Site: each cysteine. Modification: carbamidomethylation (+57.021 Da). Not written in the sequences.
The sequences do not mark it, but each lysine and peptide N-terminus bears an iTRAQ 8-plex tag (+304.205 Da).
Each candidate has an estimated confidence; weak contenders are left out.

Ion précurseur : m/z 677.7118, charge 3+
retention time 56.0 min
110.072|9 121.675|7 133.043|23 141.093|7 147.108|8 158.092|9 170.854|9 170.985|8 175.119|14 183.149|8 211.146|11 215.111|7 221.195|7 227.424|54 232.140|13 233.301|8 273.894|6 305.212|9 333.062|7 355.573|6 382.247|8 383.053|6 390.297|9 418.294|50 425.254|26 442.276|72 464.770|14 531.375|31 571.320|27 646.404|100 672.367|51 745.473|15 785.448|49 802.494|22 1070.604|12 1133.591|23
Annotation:
175.119 y1
232.140 y2
442.276 y4
571.320 y5
672.367 y6
785.448 y7
418.294 b1
531.375 b2
646.404 b3
745.473 b4
802.494 b5
1133.591 b9
158.092 y1-NH3
215.111 y2-NH3
425.254 y4-NH3
390.297 a1
133.043 imm C(cam)
305.212 tag ion
Assignment: ILDVGCGGGLLTEPLGR 0.99
PTMs: only the fixed ones; Elemental formula: C81[13C]7H151N24[15N]O27S; Theoretical neutral mass: 2030.1137 Da; Matched intensity: 74%; From protein: Ubiquinone biosynthesis O-methyltransferase, mitochondrial (COQ3, A0A452E780); Residues: 169-185; Order not shown by the fragments: C6-G9, P14-L15

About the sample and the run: The sample was sourced from Capra hircus. Sample conditions: strain: Anhui white goat; material: ovary; itraq mix: prepubertal and pubertal ovaries. Digestion of the proteins employed trypsin. The mass spectrometer was Q Exactive HF.